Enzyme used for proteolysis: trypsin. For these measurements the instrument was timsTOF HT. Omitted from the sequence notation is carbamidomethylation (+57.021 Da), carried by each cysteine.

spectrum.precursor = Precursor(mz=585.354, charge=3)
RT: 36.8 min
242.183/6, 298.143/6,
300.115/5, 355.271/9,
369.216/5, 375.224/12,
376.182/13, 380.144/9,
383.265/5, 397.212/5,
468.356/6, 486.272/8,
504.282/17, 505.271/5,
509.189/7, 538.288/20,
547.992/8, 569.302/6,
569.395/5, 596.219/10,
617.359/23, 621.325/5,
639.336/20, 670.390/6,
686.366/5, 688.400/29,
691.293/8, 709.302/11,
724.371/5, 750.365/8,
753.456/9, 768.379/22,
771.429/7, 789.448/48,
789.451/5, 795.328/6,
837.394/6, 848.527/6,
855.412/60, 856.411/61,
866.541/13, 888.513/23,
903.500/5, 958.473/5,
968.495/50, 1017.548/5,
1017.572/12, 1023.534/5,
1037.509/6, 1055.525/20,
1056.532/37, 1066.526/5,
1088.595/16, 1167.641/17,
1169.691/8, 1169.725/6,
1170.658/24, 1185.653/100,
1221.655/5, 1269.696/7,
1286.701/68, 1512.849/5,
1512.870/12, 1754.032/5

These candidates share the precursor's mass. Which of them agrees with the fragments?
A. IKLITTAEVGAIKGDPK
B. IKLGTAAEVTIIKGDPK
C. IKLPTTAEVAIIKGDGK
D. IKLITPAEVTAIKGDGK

D = IKLITPAEVTAIKGDGK. b and y ion matches: 7 for A, 4 for B, 6 for C and 16 for D.

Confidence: 99%
Peak annotations:
| m/z | ion |
|---|---|
| 376.182 | y4 |
| 504.282 | y5 |
| 617.359 | y6 |
| 688.400 | y7 |
| 789.448 | y8 |
| 888.513 | y9 |
| 1017.548 | y10 |
| 1088.595 | y11 |
| 1185.653 | y12 |
| 1286.701 | y13 |
| 1512.870 | y15 |
| 242.183 | b2 |
| 355.271 | b3 |
| 468.356 | b4 |
| 569.395 | b5 |
| 866.541 | b8 |
| 486.272 | y5-H2O |
| 670.390 | y7-H2O |
| 771.429 | y8-H2O |
| 1167.641 | y12-H2O |
| 848.527 | b8-H2O |
| 397.212 | int. PAEV |